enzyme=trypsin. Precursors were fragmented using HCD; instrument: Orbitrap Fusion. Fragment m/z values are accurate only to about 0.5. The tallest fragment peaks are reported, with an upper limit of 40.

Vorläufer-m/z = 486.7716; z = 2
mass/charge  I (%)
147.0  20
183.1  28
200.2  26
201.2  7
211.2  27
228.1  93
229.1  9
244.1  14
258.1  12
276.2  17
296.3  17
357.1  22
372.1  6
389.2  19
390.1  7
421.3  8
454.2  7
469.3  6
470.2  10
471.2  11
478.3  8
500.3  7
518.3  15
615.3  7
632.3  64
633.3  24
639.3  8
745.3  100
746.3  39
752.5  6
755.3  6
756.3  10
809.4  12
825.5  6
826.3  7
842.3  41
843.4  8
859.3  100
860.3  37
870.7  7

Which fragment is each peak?
147.0 (y1), 200.2 (a2), 211.2 (b2-NH3), 228.1 (b2), 258.1 (y2-H2O), 276.2 (y2), 372.1 (y3-NH3), 389.2 (y3), 390.1 (y3 isotope), 421.3 (y7-H2O++), 500.3 (y4-H2O), 518.3 (y4), 615.3 (y5-NH3), 632.3 (y5), 633.3 (y5 isotope), 745.3 (y6), 746.3 (y6 isotope), 809.4 (b7-NH3), 826.3 (b7), 859.3 (y7), 860.3 (y7 isotope)

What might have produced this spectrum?
  LNINELEK | 99%

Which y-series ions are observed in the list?
y1, y2, y3, y4, y5, y6 and y7.

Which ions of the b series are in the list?
b2 and b7.

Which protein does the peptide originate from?
Lipopolysaccharide assembly protein A domain-containing protein (HMPREF0389_00142, D6GRD7), residues 96 to 103.